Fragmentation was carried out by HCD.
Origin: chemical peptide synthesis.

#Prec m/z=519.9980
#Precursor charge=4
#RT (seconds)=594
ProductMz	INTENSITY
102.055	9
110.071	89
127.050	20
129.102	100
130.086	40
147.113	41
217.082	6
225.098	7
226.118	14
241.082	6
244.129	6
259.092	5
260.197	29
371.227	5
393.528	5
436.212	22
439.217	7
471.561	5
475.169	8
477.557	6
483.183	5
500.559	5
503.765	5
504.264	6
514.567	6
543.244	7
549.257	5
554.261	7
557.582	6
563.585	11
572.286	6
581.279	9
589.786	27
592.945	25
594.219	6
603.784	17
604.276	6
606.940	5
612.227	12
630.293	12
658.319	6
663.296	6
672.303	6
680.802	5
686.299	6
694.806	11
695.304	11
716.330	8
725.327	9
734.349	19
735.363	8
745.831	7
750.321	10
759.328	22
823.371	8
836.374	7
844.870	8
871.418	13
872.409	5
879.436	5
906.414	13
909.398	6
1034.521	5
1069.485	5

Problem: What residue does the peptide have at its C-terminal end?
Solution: Lysine (K).

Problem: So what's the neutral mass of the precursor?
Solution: 2075.963 Da, i.e. (m/z − 1.00728) × 4.

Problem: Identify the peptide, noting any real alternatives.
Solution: GDKGNRPENTHHSEEELK, probability 99%

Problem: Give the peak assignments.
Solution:
| m/z | ion |
|---|---|
| 147.11 | y1 |
| 260.20 | y2 |
| 734.35 | y6 |
| 871.42 | y7 |
| 436.21 | y7^2 |
| 725.33 | y12^2 |
| 592.95 | y15^3 |
| 1069.49 | b10 |
| 603.78 | b11^2 |
| 672.30 | b12^2 |
| 477.56 | b13^3 |
| 844.87 | b15^2 |
| 563.59 | b15^3 |
| 909.40 | b16^2 |
| 129.10 | y1-18 |
| 130.09 | y1-17 |
| 371.23 | y3-18 |
| 630.29 | y5-17 |
| 716.33 | y12-18^2 |
| 663.30 | b12-18^2 |
| 836.37 | b15-17^2 |
| 217.08 | int SE |
| 225.10 | int HS |
| 241.08 | int EE-18 |
| 244.13 | int DK |
| 259.09 | int EE |
| 475.17 | int SEEE |
| 483.18 | int HSEE |
| 102.06 | immonium E |
| 110.07 | immonium H |

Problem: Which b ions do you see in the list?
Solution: b10, b11, b12, b13, b15 and b16.

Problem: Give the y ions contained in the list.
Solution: y1, y2, y6, y7, y12 and y15.

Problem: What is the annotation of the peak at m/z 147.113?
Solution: The peak at m/z 147.113 is assigned to y1, which represents the last residue (K), charge 1+.